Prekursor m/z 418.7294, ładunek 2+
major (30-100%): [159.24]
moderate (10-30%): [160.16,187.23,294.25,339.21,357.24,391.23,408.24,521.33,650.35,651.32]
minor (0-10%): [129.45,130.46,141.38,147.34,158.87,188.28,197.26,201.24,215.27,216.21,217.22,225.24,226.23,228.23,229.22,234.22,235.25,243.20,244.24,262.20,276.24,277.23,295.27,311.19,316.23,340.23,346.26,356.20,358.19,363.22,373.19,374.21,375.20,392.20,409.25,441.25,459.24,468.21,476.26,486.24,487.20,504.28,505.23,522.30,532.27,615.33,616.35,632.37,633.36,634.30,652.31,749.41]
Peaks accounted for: 147.34 [y1]; 294.25 [y2]; 408.24 [y3]; 521.33 [y4]; 650.35 [y5]; 187.23 [b2]; 276.24 [y2-H2O]; 391.23 [y3-NH3]; 504.28 [y4-NH3]; 632.37 [y5-H2O]; 159.24 [a2]; 392.20 [y3-NH3 13C]; 409.25 [y3 13C]; 505.23 [y4-NH3 13C]; 522.30 [y4 13C]
Candidate sequences:
  SVELNFK (confidence 99%)
Modified residues: none
Molecular formula: C38H61N9O12
Explained intensity: 56%
Bond coverage: 5 of 6
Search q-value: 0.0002
Species: Trichodesmium erythraeum

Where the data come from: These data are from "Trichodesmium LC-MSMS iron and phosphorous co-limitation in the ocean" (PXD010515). The material is from Trichodesmium erythraeum IMS101. Recorded for this sample: strain: IMS101. Proteolysis: trypsin. Instrument: Orbitrap Fusion. Low-resolution MS/MS; allow 0.5 m/z on fragment masses.